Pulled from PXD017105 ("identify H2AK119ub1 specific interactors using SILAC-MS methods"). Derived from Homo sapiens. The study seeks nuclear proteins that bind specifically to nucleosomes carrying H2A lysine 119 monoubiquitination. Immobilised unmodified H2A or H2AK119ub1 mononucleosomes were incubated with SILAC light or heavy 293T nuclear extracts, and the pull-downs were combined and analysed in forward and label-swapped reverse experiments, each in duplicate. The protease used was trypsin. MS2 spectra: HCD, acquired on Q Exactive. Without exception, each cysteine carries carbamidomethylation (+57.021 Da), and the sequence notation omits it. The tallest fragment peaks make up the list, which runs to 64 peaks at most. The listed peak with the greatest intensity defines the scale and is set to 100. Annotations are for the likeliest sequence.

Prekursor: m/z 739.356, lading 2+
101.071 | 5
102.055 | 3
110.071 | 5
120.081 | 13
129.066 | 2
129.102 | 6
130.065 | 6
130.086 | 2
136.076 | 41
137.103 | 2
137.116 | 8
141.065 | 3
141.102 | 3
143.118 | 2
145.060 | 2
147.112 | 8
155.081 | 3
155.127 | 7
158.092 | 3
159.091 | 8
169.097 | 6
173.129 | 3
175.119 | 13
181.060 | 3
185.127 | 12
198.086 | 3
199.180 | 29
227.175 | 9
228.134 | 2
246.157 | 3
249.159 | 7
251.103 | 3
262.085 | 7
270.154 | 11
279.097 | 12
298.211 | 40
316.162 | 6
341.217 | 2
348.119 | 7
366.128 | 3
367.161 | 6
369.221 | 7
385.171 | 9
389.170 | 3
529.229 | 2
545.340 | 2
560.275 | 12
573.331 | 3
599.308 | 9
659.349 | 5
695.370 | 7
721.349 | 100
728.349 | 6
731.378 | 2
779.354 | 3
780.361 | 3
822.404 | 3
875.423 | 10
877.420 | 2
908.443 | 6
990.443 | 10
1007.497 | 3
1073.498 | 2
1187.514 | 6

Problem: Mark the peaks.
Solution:
| m/z | ion |
|---|---|
| 155.127 | y1 |
| 270.154 | y2 |
| 369.221 | y3 |
| 599.308 | y5 |
| 728.349 | y6 |
| 875.423 | y7 |
| 990.443 | y8 |
| 227.175 | b2 |
| 341.217 | b3 |
| 137.116 | y1-H2O |
| 199.180 | a2 |
| 102.055 | immonium E |
| 120.081 | immonium F |

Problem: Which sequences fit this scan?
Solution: ILNM[Oxidation]DFETEVDK[Label:13C(6)15N(2)] [0.99]

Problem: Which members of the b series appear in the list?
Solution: b2 and b3.